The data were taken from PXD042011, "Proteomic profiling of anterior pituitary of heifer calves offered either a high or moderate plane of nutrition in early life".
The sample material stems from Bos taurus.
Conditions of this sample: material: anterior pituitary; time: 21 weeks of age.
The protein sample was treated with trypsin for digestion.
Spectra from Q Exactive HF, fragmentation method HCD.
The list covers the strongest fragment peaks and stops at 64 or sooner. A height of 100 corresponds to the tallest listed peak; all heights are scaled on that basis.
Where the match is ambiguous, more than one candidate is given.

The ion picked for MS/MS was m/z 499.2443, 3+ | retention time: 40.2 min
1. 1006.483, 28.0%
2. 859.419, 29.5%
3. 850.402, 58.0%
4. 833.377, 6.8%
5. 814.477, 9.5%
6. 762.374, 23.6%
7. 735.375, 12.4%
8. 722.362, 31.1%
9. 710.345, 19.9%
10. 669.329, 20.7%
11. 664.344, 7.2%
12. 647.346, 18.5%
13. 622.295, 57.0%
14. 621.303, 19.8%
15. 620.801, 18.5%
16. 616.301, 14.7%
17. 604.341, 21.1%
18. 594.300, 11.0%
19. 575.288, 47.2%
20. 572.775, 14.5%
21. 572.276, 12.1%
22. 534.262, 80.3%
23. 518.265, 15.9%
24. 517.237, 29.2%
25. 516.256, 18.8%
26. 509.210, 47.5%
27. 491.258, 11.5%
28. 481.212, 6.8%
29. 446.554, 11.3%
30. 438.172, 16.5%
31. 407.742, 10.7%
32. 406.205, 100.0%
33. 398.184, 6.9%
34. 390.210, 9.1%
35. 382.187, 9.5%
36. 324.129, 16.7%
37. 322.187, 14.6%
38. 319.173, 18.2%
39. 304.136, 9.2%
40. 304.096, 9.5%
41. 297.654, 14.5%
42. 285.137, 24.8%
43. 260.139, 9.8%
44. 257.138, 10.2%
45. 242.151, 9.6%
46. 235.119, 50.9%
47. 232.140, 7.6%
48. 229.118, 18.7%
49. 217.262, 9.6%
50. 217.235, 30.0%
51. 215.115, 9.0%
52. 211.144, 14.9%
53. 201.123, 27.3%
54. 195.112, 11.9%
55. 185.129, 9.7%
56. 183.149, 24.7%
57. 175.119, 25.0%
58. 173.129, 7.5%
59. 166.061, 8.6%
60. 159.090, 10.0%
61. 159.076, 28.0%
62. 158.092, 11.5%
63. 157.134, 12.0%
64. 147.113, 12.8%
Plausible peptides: {"SAPPHFHFGQTNR": "99%"}
Mods: none
Monoisotopic mass: 1494.7116 Da
Precursor error: -0.4 ppm
Intensity explained: 26%
Backbone bonds with an ion: 10 of 12
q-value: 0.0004
Residues whose order the peaks leave open: S1-A2, T11-N12
Assignments:
- 158.092: y1-NH3
- 159.076: b2
- 175.119: y1
- 382.187: int(PHF)
- 390.210: y3
- 446.554: y11^3+
- 518.265: y4
- 572.276: y9^2+
- 572.775: y9^2+ iso1
- 575.288: y5
- 616.301: int(PPHFH)
- 620.801: y10^2+
- 621.303: y10^2+ iso1
- 669.329: y11^2+
- 722.362: y6
- 859.419: y7
- 1006.483: y8